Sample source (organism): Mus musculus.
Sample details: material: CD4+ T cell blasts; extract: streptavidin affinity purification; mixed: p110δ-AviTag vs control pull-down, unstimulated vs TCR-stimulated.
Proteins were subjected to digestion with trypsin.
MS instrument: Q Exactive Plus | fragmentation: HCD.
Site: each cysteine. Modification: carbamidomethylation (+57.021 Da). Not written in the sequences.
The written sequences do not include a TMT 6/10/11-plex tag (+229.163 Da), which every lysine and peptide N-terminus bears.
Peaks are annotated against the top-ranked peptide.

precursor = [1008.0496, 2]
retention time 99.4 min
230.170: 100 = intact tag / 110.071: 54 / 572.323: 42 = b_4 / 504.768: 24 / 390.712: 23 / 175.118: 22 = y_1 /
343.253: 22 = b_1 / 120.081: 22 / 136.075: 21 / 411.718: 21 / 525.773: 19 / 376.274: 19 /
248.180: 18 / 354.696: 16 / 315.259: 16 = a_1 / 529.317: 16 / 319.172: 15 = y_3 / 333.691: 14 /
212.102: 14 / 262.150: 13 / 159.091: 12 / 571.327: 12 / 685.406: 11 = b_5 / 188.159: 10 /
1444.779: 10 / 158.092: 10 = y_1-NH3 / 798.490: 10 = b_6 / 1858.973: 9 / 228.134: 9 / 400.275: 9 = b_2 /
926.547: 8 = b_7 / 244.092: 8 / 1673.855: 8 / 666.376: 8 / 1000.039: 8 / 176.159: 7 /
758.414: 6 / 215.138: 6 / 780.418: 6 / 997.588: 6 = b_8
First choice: LGGDLLQALNEITESGR
Reliability: 0.99
Lower-ranked matches: none close
Error: -2.5 ppm
Backbone bonds with an ion: 9 of 16
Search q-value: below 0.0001
Protein's organism: Mus musculus